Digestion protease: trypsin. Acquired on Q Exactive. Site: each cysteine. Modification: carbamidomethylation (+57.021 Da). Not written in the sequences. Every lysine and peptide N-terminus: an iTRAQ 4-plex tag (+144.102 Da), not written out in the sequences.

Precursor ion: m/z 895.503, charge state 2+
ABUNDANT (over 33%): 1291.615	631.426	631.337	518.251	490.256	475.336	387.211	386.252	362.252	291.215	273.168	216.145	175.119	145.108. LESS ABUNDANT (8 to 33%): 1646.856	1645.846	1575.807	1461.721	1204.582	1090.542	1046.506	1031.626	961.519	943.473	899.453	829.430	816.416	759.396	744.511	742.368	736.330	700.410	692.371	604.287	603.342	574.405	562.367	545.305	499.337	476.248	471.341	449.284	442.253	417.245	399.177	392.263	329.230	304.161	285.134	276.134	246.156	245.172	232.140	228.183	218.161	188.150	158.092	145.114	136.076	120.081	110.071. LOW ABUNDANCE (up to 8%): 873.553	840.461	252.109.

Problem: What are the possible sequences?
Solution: QNMLQGTEIGVLAK
Est. probability: 99%

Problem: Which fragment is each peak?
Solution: 145.11 (intact tag), 245.17 (a1+), 273.17 (b1+), 291.22 (y1+), 362.25 (y2+), 387.21 (b2+), 475.34 (y3+), 490.26 (a3+), 518.25 (b3+), 574.41 (y4+), 603.34 (a4+), 631.34 (b4+), 631.43 (y5+), 742.37 (b5-NH3+), 744.51 (y6+), 759.40 (b5+), 816.42 (b6+), 873.55 (y7+), 899.45 (b7-H2O+), 1031.63 (y9+), 1046.51 (b8+)

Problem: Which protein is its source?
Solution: GTP:AMP phosphotransferase AK3, mitochondrial (Ak3, Q9WTP7), residues 44 to 57.

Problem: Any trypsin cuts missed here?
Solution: None present.

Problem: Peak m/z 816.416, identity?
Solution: At m/z 816.416: b6+, corresponding to the first 6 residues (QNMLQG), charge 1+.

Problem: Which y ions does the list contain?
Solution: y1, y2, y3, y4, y5, y6, y7 and y9.